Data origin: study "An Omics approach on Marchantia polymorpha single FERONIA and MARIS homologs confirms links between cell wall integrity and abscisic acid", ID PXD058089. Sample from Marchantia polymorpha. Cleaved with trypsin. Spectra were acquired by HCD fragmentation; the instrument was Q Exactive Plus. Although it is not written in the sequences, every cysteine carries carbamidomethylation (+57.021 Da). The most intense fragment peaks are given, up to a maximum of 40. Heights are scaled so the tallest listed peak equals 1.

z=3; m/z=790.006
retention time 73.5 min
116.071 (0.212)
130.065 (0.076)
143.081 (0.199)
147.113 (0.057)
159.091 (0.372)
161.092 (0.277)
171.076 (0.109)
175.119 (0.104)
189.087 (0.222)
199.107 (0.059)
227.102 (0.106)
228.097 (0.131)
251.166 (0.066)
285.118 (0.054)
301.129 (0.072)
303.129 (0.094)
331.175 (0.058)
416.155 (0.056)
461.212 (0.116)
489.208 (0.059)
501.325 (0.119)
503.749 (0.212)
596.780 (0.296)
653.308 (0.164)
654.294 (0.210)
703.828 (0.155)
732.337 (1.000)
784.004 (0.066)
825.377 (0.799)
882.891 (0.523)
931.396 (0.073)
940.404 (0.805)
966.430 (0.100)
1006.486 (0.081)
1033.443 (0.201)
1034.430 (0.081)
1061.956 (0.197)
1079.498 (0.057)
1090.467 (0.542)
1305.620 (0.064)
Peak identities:
* 175.12 = y1
* 501.33 = y4
* 251.17 = y4^2
* 1006.49 = y9
* 503.75 = y9^2
* 596.78 = y11^2
* 654.29 = y12^2
* 703.83 = y13^2
* 732.34 = y14^2
* 825.38 = y15^2
* 882.89 = y16^2
* 940.40 = y17^2
* 1033.44 = y18^2
* 1061.96 = y19^2
* 1090.47 = y20^2
* 189.09 = b2
* 303.13 = b4
* 489.21 = b5
* 931.40 = y17-H2O^2
* 171.08 = b2-H2O
* 228.10 = b3-H2O
* 285.12 = b4-H2O
* 161.09 = a2
* 461.21 = a5
* 784.00 = parent-H2O^3
* 301.13 = internal-GGW
* 416.16 = internal-GGWD
* 159.09 = imm W
Rank 1: STGGWDDWGVDADSESSDAVRR (99%)
PTMs: none | Formula: C97H142N30O40 | Intensity explained: 85% | Cleavages seen: 13 of 21 | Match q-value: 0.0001 | Protein match: Arf-GAP domain-containing protein (AXG93_411s1150, A0A176VFM5) | Residues: 166-187